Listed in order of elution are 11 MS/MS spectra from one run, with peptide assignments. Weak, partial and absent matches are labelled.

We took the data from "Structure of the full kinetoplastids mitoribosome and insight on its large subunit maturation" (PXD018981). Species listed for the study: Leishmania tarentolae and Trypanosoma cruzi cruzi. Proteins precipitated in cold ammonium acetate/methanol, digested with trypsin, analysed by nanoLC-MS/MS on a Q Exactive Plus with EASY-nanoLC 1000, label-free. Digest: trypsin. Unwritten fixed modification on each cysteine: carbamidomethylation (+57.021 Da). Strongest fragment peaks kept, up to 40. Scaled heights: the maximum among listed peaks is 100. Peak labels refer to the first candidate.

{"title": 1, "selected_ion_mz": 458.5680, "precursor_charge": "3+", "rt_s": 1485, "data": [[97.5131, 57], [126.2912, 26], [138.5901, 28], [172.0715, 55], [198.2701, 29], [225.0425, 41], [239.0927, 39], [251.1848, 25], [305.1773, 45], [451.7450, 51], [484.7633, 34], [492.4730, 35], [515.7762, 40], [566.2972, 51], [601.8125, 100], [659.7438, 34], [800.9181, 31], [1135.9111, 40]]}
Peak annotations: 451.7450 [y7++]; 515.7762 [y8++]; 566.2972 [y9++]; 601.8125 [y10++]; 172.0715 [b2]
Match: GNATQSRNELQR [highly likely]
Theoretical neutral mass: 1372.6807 Da | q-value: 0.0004 | Stretches of unproven order: G1-N2, S6-R12

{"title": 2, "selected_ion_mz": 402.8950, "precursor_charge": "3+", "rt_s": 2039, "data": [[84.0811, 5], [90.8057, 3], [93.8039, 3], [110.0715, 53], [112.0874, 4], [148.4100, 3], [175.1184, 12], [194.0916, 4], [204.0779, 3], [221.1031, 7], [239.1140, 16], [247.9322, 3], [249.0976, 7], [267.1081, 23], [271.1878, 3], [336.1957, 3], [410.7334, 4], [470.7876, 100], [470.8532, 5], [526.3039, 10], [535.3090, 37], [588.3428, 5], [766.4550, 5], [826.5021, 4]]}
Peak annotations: 175.1184 [y1]; 588.3428 [y5]; 470.7876 [y8++]; 535.3090 [y9++]; 267.1081 [b2]; 526.3039 [y9-H2O++]; 249.0976 [b2-H2O]; 239.1140 [a2]; 110.0715 [Imm-H]; 112.0874 [Imm-R-NH3]
Match: HEPVRATLQR [highly likely]
Theoretical neutral mass: 1205.6629 Da | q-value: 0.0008 | Organism: Trypanosoma cruzi | Stretches of unproven order: P3-R5, A6-Q9

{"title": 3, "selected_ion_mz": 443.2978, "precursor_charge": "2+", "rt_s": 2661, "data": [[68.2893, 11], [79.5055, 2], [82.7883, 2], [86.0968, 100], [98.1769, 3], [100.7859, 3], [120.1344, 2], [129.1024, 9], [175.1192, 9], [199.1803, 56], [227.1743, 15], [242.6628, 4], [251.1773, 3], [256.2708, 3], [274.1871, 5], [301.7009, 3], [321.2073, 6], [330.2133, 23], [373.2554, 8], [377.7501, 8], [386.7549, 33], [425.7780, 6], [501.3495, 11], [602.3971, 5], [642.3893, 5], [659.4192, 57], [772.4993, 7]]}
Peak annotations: 175.1192 [y1]; 274.1871 [y2]; 373.2554 [y3]; 501.3495 [y4]; 251.1773 [y4++]; 602.3971 [y5]; 301.7009 [y5++]; 659.4192 [y6]; 330.2133 [y6++]; 772.4993 [y7]; 386.7549 [y7++]; 227.1743 [b2]; 242.6628 [y4-NH3++]; 642.3893 [y6-NH3]; 321.2073 [y6-H2O++]; 377.7501 [y7-H2O++]; 199.1803 [a2]; 86.0968 [Imm-L/I]
Match: LLGTKVVR [almost certain]
Theoretical neutral mass: 884.5807 Da | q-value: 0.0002 | Stretches of unproven order: none

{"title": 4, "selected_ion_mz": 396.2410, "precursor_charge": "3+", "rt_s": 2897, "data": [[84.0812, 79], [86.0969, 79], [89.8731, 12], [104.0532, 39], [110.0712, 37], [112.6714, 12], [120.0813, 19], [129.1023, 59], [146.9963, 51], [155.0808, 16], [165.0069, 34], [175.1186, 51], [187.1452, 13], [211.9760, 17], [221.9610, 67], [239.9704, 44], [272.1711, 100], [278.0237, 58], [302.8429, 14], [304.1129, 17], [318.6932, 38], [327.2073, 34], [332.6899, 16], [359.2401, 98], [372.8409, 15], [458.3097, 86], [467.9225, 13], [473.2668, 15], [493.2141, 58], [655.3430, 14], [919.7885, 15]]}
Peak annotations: 175.1186 [y1]; 359.2401 [y3]; 458.3097 [y4]; 473.2668 [y8++]; 84.0812 [Imm-K-NH3]; 86.0969 [Imm-L/I]; 104.0532 [Imm-M]
Match: KIKNNMVALR [highly likely]
Theoretical neutral mass: 1185.7016 Da | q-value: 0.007 | Stretches of unproven order: K1-I2, K3-M6, A8-L9

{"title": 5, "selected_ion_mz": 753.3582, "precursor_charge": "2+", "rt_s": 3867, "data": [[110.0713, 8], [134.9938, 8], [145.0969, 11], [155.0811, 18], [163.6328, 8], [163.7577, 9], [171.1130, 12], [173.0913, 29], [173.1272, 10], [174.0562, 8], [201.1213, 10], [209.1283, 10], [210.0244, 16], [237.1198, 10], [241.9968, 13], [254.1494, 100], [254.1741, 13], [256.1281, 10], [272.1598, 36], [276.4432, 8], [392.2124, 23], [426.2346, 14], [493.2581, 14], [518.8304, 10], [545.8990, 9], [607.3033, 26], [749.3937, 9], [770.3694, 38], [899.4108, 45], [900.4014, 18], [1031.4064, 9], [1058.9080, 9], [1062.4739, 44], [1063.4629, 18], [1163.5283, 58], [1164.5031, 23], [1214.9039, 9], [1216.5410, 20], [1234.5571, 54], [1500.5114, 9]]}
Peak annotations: 392.2124 [y4]; 493.2581 [y5]; 770.3694 [y7]; 1062.4739 [y9]; 1163.5283 [y10]; 1234.5571 [y11]; 173.0913 [b2]; 272.1598 [b3]; 607.3033 [b6]; 899.4108 [b8]; 1216.5410 [y11-H2O]; 155.0811 [b2-H2O]; 254.1494 [b3-H2O]; 426.2346 [b5-H2O]; 145.0969 [a2]; 171.1130 [internal VA]; 173.1272 [internal TV-CO]; 201.1213 [internal TV]
Match: ATVATYEYNTSTGK [almost certain]
Theoretical neutral mass: 1504.7046 Da | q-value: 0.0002 | Stretches of unproven order: A1-T2, S11-K14

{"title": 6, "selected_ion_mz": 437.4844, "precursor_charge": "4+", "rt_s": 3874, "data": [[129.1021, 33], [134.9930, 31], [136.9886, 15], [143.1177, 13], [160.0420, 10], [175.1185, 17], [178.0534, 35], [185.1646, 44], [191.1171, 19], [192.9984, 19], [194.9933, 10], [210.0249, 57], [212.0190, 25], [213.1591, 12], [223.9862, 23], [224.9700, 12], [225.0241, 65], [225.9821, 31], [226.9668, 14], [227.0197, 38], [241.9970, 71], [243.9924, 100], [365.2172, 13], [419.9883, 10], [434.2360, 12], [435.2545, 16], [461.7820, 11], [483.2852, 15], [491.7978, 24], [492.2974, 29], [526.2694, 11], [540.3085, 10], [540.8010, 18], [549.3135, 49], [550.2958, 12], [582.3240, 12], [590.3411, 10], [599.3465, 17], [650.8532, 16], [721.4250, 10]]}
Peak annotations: 365.2172 [y3]; 721.4250 [y6]; 582.3240 [y10++]; 650.8532 [y11++]; 434.2360 [y11+++]; 526.2694 [y13+++]; 129.1021 [y1-H2O]; 143.1177 [a2]
Match: VAFEHANEKKIDFAK [highly likely]
Theoretical neutral mass: 1745.9101 Da | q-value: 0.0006 | Stretches of unproven order: V1-A2, F3-E4, A6-K9, K10-D12, F13-K15

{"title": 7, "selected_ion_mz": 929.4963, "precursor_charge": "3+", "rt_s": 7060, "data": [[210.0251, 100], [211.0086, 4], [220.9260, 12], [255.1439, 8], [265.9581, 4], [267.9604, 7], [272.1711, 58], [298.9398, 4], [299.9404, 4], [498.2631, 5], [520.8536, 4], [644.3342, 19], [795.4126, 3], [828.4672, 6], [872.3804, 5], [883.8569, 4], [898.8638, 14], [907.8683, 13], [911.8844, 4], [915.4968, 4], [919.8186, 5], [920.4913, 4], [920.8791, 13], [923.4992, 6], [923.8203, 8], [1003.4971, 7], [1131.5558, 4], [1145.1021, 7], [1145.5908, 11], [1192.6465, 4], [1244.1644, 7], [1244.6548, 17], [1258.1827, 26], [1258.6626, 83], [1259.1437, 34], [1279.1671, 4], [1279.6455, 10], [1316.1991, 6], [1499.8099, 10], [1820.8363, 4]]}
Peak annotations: 272.1711 [y2]; 498.2631 [y4]; 1003.4971 [y8]; 1131.5558 [y9]; 644.3342 [y10++]; 1244.1644 [y21++]; 1499.8099 [b14]; 828.4672 [b15++]; 1145.1021 [b20++]; 1258.1827 [b22++]; 255.1439 [y2-NH3]; 1279.1671 [y22-NH3++]; 923.4992 [prec-H2O+++]; 923.8203 [prec-NH3+++]
Match: IVSSPQRAVIVAYDRQPFFNPEPR [highly likely]
Theoretical neutral mass: 2785.4664 Da | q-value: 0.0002 | Stretches of unproven order: I1-S3, S4-D14, P17-N20, P21-E22, P23-R24

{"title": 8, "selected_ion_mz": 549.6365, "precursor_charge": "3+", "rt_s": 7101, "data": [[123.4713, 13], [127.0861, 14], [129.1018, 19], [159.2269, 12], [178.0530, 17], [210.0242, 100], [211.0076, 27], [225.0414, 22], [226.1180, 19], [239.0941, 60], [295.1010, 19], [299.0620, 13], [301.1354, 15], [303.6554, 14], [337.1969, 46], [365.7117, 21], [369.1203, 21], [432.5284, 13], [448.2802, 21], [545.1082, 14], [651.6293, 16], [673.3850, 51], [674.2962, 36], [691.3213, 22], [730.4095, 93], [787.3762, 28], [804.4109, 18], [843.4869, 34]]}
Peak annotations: 448.2802 [y4]; 673.3850 [y6]; 337.1969 [y6++]; 730.4095 [y7]; 365.7117 [y7++]; 843.4869 [y8]; 691.3213 [b6]; 804.4109 [b7]; 129.1018 [y1-H2O]; 674.2962 [b6-NH3]; 787.3762 [b7-NH3]; 226.1180 [internal PQ]
Match: LFCNVGLLGPQVTTK [highly likely]
Theoretical neutral mass: 1645.8862 Da | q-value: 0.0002 | Stretches of unproven order: L1-G6, P10-Q11, V12-K15

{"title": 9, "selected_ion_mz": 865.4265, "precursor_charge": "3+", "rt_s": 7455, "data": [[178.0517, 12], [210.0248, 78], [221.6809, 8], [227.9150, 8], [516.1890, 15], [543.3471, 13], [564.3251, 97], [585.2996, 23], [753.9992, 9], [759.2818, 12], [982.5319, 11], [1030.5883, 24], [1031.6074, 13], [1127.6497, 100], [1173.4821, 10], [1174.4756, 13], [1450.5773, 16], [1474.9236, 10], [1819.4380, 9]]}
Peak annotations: 543.3471 [y5]; 1030.5883 [y9]; 1127.6497 [y10]; 564.3251 [y10++]; 759.2818 [b6-NH3]; 1173.4821 [b10-H2O]; 1450.5773 [b12-NH3]; 585.2996 [internal PPDFK]; 1174.4756 [b10-H2O isotope]
Match: QMDWNTEQTGYLPPDFKPTVVK [about even]

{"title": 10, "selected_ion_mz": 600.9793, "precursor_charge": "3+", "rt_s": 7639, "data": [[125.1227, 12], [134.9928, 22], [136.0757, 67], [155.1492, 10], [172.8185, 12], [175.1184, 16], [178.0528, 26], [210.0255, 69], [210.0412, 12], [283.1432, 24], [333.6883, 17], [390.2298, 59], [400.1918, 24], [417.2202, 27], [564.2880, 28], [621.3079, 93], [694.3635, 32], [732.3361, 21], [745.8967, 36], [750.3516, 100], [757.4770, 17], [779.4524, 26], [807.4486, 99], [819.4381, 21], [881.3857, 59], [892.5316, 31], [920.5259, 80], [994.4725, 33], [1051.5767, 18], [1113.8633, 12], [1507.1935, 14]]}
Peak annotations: 175.1184 [y1]; 417.2202 [y3]; 564.2880 [y4]; 621.3079 [y5]; 750.3516 [y6]; 881.3857 [y7]; 994.4725 [y8]; 745.8967 [y12++]; 819.4381 [y13++]; 694.3635 [b5]; 807.4486 [b6]; 920.5259 [b7]; 1051.5767 [b8]; 400.1918 [y3-NH3]; 732.3361 [y6-H2O]; 283.1432 [a2]; 779.4524 [a6]; 892.5316 [a7]; 136.0757 [Imm-Y]
Match: YFNRLLLMEGFQNR [almost certain]
Theoretical neutral mass: 1799.9141 Da | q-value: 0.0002 | Stretches of unproven order: N3-L5, Q12-N13

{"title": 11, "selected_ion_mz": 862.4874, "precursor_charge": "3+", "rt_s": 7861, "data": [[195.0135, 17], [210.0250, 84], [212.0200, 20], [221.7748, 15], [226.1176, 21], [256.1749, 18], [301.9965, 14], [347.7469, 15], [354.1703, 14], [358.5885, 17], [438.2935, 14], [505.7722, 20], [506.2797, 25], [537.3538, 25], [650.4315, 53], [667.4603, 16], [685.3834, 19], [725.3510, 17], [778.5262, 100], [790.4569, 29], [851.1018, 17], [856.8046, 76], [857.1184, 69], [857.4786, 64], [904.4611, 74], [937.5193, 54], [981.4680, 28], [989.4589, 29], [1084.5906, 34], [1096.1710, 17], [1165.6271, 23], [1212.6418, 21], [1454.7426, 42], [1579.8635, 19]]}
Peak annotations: 790.4569 [y6]; 937.5193 [y7]; 1084.5906 [y8]; 1212.6418 [y9]; 1454.7426 [y12]; 904.4611 [y15++]; 1165.6271 [y20++]; 256.1749 [b2]; 537.3538 [b5]; 650.4315 [b6]; 778.5262 [b7]; 438.2935 [b8++]; 856.8046 [prec-NH3+++]; 226.1176 [internal PQ]
Match: RVPALLKPQQGGQQFFNQFLIR [highly likely]
Theoretical neutral mass: 2584.4390 Da | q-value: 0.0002 | Stretches of unproven order: R1-V2, P3-L5, G11-Q13, N17-R22